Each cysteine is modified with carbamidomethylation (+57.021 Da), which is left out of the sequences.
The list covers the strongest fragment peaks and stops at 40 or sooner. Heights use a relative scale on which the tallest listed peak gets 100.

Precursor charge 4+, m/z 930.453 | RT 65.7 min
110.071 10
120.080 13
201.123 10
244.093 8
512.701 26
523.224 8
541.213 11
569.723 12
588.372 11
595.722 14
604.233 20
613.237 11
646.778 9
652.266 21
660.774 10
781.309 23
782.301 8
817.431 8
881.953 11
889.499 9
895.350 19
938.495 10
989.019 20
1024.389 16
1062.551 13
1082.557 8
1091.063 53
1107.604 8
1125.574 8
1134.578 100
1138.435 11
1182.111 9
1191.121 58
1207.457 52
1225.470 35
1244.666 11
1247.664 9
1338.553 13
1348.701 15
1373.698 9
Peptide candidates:
1. HQQEEENEGGSILSGFTLEFLEHAFSVDKQ[Deamidated]IAK (confidence 80%)
2. another sequence or form (confidence 20%)
Observed mass: 3717.783 Da
Identified fragments:
1134.578 → y20^2
1191.121 → y21^2
1091.063 → y19^2
1207.457 → b11-18
1225.470 → b11
512.701 → b8^2
781.309 → b6
652.266 → b5
604.233 → b11-18^2
989.019 → y17^2
895.350 → b7
1024.389 → b8
1338.553 → b12
120.080 → F immonium
1062.551 → y18^2
569.723 → b10^2
881.953 → y15^2
613.237 → b11^2
588.372 → y5
1244.666 → y11
1138.435 → b10
541.213 → b9^2
938.495 → y16^2
110.071 → H immonium
201.123 → y2-17
660.774 → b12-18^2
1182.111 → y21-18^2
1373.698 → y12
1247.664 → y22^2
889.499 → y8
244.093 → int EN
1107.604 → y10
1082.557 → y19-17^2
1125.574 → y20-18^2
523.224 → b4
817.431 → y14^2

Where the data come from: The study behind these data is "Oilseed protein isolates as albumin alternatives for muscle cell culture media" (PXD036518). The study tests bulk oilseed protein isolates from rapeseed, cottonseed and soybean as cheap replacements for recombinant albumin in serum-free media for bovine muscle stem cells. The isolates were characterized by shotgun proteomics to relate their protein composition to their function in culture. Conditions of this sample: organism: Glycine max; material: soybean protein isolate; extract: alkaline extraction, acid precipitation, soluble at pH 7.2, ultrafiltration 3 kDa. The digestion used trypsin. MS instrument: Orbitrap Exploris 480 | fragmentation: HCD.